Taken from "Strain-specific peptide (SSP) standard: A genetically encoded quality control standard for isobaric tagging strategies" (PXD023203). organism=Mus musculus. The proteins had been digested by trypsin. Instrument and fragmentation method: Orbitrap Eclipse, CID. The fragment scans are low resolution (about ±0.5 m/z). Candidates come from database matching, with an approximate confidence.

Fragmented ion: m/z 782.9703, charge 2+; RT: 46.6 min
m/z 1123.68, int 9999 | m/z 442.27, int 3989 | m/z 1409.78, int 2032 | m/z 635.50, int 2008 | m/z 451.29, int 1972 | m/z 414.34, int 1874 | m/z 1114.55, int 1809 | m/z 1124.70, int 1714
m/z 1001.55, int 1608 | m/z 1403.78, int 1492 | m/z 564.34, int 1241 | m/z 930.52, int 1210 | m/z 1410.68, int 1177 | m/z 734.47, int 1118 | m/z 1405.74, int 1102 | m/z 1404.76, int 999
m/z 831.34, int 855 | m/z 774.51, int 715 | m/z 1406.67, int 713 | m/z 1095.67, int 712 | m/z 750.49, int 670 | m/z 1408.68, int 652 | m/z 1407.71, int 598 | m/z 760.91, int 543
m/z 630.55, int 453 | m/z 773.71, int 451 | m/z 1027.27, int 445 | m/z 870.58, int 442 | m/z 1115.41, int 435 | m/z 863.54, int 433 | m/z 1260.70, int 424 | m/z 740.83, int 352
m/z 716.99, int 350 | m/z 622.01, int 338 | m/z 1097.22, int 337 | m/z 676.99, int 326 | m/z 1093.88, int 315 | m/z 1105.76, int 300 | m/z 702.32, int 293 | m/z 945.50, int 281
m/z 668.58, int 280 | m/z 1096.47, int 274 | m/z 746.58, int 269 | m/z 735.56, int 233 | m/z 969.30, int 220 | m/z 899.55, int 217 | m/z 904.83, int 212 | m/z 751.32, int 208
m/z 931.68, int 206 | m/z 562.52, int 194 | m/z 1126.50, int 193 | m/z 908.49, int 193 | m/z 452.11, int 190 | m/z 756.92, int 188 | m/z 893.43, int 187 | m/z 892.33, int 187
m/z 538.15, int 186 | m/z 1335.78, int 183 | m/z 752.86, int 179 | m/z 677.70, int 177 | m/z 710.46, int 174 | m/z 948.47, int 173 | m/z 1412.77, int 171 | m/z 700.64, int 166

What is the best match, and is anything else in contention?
{"[TMTpro]-HPYEVAIK[TMTpro]": "99%"}

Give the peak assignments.
a1 414.34; b1 442.27; y1 451.29; y1 M+1 452.11; y2 564.34; y3 635.50; b3 702.32; y4 734.47; y4 M+1 735.56; b4 831.34; y5 863.54; b5 930.52; b5 M+1 931.68; b6 1001.55; y7-H2O 1105.76; b7 1114.55; b7 M+1 1115.41; y7 1123.68; y7 M+1 1124.70